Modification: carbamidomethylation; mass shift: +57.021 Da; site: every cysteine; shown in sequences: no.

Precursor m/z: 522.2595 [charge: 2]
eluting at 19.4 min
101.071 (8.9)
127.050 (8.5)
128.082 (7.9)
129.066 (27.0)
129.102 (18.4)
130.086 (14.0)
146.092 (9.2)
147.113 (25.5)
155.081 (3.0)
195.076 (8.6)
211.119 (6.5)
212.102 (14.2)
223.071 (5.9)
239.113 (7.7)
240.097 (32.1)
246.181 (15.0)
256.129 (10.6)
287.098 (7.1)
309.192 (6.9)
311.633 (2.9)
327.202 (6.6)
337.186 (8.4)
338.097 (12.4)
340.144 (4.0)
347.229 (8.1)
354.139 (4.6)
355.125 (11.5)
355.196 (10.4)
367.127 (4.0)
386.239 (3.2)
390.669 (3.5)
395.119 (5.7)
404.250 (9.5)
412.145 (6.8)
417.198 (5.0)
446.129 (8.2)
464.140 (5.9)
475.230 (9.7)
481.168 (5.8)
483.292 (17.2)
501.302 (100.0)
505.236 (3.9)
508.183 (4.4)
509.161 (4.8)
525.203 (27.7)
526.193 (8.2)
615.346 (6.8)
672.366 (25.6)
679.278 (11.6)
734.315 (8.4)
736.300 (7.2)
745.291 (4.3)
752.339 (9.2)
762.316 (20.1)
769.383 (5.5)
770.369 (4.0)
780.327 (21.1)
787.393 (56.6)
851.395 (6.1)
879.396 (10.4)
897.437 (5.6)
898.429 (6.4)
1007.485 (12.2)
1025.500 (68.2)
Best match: QQN[Deamidated]GNPGTVK
Est. probability: 0.99
Mods: deamidation on N3; Elemental formula: C42H70N14O17; Precursor mass error: +0.1 ppm; Taxon: Mus musculus
Labelled peaks:
m/z 101.071: a1
m/z 129.102: y1-H2O
m/z 130.086: y1-NH3
m/z 147.113: y1
m/z 155.081: int. PG
m/z 212.102: int. NP
m/z 239.113: b2-H2O
m/z 240.097: b2-NH3
m/z 246.181: y2
m/z 256.129: int. PGT
m/z 287.098: int. N[Deamidated]GN
m/z 347.229: y3
m/z 354.139: b3-H2O
m/z 355.125: b3-NH3
m/z 355.196: int. PGTV
m/z 386.239: y4-H2O
m/z 404.250: y4
m/z 412.145: b4-NH3
m/z 483.292: y5-H2O
m/z 501.302: y5
m/z 525.203: b5-H2O
m/z 526.193: b5-NH3
m/z 615.346: y6
m/z 672.366: y7
m/z 679.278: b7-H2O
m/z 769.383: y8-H2O
m/z 770.369: y8-NH3
m/z 780.327: b8-H2O
m/z 787.393: y8
m/z 879.396: b9-H2O
m/z 897.437: y9-H2O
m/z 898.429: y9-NH3

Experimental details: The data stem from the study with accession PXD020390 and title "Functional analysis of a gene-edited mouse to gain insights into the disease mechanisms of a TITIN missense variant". The sample material stems from Mus musculus. Recorded for this sample: material: heart. Proteolysis was carried out with trypsin. Recorded on Q Exactive.